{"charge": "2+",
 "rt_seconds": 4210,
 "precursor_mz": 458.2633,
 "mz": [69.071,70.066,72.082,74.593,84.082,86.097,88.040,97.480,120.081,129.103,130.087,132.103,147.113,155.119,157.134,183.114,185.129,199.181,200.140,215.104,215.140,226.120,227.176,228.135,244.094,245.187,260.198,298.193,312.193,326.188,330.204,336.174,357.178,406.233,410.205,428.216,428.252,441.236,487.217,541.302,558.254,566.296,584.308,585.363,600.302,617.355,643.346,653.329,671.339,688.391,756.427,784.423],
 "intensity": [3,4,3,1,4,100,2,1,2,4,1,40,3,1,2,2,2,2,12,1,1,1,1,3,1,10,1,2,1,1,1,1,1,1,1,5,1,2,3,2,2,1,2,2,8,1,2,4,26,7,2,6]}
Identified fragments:
ion	m/z
Imm-K-NH3	84.08
Imm-L/I	86.10
Imm-D	88.04
y1-H2O	129.10
y1-NH3	130.09
y1	147.11
int. LA-CO	157.13
int. LA	185.13
int. IL-CO	199.18
a2	200.14
int. IL	227.18
b2	228.14
y2	260.20
b4-H2O	410.21
b4	428.22
y5	617.36
y6	688.39
Best candidate: NLAEDILK (prob. 65%); alternatively NIAEDLIK (prob. 30%)
Mass alone cannot separate the I and L versions.

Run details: Proteins were proteolysed with trypsin. Instrument and fragmentation method: Q Exactive, HCD.